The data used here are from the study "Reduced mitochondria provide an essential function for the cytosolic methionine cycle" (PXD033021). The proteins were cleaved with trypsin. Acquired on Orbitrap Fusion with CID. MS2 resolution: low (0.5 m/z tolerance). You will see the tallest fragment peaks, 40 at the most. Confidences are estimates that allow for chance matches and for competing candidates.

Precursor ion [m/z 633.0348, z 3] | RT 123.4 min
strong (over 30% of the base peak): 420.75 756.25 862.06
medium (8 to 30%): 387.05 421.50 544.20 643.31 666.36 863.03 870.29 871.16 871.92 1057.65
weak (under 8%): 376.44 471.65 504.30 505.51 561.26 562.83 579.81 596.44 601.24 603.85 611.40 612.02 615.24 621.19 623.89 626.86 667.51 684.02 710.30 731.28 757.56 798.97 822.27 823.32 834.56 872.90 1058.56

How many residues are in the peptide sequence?
15 residues.

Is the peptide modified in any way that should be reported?
Yes. Mods: a TMT 6/10/11-plex tag on the N-terminus.

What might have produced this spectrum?
(tmt)-AGSVVLWDLALRPDR
Confidence: near certain, 99%

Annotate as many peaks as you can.
y3 = 387.05; y7^2 = 420.75; y14^2 = 798.97; b4 = 544.20; b5 = 643.31; b7^2 = 471.65; b8 = 1057.65; b14^2 = 862.06; y6-NH3 = 710.30; y7-NH3 = 823.32; b12^2 or b6 = 756.25; b8+i = 1058.56

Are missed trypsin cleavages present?
No, none.